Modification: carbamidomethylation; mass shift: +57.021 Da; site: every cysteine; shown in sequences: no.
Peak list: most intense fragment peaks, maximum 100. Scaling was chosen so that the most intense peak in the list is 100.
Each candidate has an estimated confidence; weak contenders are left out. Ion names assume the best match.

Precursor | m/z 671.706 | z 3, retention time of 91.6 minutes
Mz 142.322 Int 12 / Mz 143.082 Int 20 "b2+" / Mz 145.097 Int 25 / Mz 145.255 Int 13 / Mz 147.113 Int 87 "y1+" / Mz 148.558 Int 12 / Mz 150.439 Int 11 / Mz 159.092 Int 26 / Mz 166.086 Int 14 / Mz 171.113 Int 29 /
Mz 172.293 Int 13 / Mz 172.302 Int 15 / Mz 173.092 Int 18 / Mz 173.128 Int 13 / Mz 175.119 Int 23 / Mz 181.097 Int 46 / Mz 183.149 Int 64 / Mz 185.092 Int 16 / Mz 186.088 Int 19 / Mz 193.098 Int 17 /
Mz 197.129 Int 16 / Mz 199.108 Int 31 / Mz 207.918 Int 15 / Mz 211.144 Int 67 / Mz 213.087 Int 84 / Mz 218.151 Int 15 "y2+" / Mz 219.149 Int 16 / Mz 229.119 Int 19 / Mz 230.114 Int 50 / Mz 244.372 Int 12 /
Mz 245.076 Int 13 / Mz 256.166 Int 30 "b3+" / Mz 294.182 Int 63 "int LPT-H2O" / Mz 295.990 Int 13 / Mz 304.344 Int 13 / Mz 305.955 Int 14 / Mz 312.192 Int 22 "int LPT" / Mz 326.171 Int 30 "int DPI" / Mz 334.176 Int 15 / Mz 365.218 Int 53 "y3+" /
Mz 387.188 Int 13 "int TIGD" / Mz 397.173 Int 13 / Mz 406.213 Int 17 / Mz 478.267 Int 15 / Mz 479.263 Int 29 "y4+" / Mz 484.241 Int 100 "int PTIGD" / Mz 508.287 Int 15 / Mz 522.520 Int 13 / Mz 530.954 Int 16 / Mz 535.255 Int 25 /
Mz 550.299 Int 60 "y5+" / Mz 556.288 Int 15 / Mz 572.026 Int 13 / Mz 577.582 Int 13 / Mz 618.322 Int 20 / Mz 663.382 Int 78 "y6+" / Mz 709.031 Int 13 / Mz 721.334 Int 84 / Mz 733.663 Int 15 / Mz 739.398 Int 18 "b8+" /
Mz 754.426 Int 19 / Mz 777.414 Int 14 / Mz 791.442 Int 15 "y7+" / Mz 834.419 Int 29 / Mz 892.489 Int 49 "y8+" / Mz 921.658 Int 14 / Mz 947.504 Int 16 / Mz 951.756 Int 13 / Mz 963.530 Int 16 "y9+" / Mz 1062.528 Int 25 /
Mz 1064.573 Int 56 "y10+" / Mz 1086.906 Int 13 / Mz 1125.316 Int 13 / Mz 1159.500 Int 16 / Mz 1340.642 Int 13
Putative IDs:
  AALPTIGDPITATQLANFAK (99%)
Molecular formula: C91H149N23O28
Monoisotopic mass: 2012.0942 Da
Explained intensity: 38%
Cleavages seen: 13 of 19
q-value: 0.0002
Order not shown by the fragments: P4-D8, P9-I10

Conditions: The proteins had been digested by trypsin. The spectra were recorded on Q Exactive.